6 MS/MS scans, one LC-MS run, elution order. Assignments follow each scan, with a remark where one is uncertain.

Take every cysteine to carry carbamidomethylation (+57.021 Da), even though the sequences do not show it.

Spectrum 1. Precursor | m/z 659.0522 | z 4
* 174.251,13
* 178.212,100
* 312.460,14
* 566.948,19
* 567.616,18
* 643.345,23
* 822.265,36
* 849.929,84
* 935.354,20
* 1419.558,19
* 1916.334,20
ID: HSYCCGGLPTESPHSSVK(+114.04)ASTTR, 60%; or anything else, 40%
Fragment assignments: y15++ 849.93, b7 822.27, b8 935.35, y15+++ 566.95

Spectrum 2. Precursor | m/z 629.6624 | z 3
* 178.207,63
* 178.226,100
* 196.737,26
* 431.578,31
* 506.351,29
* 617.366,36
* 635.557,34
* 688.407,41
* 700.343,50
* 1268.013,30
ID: HPPAPAEPSSDLASK(+114.04)LR, 60%; or anything else, 40%
Fragment assignments: b7 700.34, y5 688.41, y4 617.37

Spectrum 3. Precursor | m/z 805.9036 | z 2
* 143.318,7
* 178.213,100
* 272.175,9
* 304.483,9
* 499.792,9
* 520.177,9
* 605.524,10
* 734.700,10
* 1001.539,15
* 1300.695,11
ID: YM(+15.99)WINQELK(+114.04)QK, 50%; or YM(+15.99)WINQELKQK(+114.04), 10%; or anything else, 40%
Same sequence; the site is what is uncertain.
Fragment assignments for the first candidate: y7 1001.54, y9 1300.70

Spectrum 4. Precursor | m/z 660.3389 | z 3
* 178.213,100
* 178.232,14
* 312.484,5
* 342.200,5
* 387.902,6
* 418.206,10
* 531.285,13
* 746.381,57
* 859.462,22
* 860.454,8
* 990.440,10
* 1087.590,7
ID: QMYK(+114.04)NLDLLSQLNER, 90%
Mods: a diglycine remnant of ubiquitin on K4
Explained intensity: 52%
Cleavages seen: 6 of 14
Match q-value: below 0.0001
Protein match: Rab5 GDP/GTP exchange factor (RABGEF1, Q9UJ41)
Protein positions: 409-423
Organism: Homo sapiens
Fragment assignments: y6 746.38, y7 859.46, y4 531.29, b7-NH3 990.44, y3 418.21, y13++ 860.45, y9 1087.59, int. LDL 342.20

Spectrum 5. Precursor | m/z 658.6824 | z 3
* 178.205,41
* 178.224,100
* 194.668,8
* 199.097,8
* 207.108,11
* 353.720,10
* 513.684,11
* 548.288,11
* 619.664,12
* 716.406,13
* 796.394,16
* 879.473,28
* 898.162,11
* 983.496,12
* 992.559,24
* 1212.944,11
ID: RPVYSLYIWTFGVNMK, 90%
Mods: none
Explained intensity: 28%
Cleavages seen: 5 of 15
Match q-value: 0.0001
Protein match: Phosphatidylserine decarboxylase proenzyme, mitochondrial (PISD, Q9UG56)
Protein positions: 137-152
Organism: Homo sapiens
Fragment assignments: b7 879.47, b8 992.56, y7 796.39, b6 716.41, y5 548.29

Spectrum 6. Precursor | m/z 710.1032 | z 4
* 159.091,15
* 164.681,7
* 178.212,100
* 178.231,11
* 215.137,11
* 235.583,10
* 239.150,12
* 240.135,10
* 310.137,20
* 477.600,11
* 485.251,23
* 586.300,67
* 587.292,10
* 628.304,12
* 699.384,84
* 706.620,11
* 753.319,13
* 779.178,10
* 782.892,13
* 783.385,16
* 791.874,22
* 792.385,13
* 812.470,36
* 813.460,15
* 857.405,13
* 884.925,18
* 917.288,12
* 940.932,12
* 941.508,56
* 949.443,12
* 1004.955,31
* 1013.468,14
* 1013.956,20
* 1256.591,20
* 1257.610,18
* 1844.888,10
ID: QKPNLGK(+114.04)YDDPPDWQEILTYFR, 85%; or anything else, 15%
Mods: a diglycine remnant of ubiquitin on K7
Explained intensity: 57%
Cleavages seen: 8 of 21
Protein match: ATP-binding cassette sub-family E member 1 (ABCE1, P61221)
Protein positions: 127-148
Organism: Homo sapiens
Fragment assignments: y5 699.38, y4 586.30, y7 941.51, y6 812.47, b16-NH3++ 1004.96, y3 485.25, b13++ 791.87, b10-NH3 1256.59, b14++ 884.93, immonium W 159.09, b16++ 1013.47, int. PPDWQE 753.32, y12++ 782.89, b10-H2O++ 628.30, b2-H2O 239.15, b2-NH3 240.14

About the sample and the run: Sample species: Homo sapiens. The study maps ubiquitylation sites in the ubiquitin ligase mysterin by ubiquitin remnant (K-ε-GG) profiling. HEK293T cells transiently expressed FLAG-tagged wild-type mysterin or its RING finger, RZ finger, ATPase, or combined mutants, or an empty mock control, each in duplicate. Recorded for this sample: strain: HEK293T; material: cells; extract: K-ε-GG ubiquitin remnant peptide enrichment. Proteolysis was carried out with trypsin. MS/MS on Orbitrap Fusion Lumos, fragmentation by HCD.